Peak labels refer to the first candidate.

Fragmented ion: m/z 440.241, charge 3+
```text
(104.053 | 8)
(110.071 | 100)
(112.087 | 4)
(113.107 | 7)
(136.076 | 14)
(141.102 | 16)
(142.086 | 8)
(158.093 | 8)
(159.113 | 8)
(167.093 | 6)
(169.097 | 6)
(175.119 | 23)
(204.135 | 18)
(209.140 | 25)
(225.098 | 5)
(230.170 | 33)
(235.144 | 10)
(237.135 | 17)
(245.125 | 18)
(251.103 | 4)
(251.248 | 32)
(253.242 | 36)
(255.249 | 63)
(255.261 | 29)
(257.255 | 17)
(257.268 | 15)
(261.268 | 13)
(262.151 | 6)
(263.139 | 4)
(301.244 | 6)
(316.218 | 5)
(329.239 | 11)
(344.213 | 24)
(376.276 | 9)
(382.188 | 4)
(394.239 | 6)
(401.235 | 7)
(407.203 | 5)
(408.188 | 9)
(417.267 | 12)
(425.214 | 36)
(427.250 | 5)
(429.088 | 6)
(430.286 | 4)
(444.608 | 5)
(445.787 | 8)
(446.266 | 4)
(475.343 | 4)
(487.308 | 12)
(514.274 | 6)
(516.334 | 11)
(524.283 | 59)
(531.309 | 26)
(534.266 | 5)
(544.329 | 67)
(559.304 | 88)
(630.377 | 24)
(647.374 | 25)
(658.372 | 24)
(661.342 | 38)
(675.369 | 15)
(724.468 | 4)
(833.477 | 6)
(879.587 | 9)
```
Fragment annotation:
175.119,y1 +R
262.151,y2 +S
425.214,y3 +Y
524.283,y4 +V
661.342,y5 +H
344.213,b1 +[TMT6plex]-N
559.304,b3 +TN
658.372,b4 +V
158.093,y1-NH3
245.125,y2-NH3
407.203,y3-H2O
408.188,y3-NH3
427.250,b2-H2O
316.218,a1
417.267,a2
531.309,a3
630.377,a4
209.140,int VH-CO
235.144,int VY-CO
237.135,int VH
251.103,int YS
263.139,int VY
110.071,imm(H)
112.087,imm(R-NH3)
136.076,imm(Y)
230.170,cleaved tag
Best candidate: [TMT6plex]-NTNVHVYSR (99%)
Theoretical neutral mass: 1317.6992 Da; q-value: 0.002; Protein match: Catalase (A0A3Q2EEA2); Position in protein: 507-515

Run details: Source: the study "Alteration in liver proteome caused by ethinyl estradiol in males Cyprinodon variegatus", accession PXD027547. Organism: Cyprinodon variegatus. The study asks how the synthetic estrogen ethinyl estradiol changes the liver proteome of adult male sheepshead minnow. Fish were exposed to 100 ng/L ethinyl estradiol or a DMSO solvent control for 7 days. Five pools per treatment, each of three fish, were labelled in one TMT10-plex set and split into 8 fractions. Proteolysis was carried out with trypsin. The spectra were recorded on LTQ Orbitrap Elite.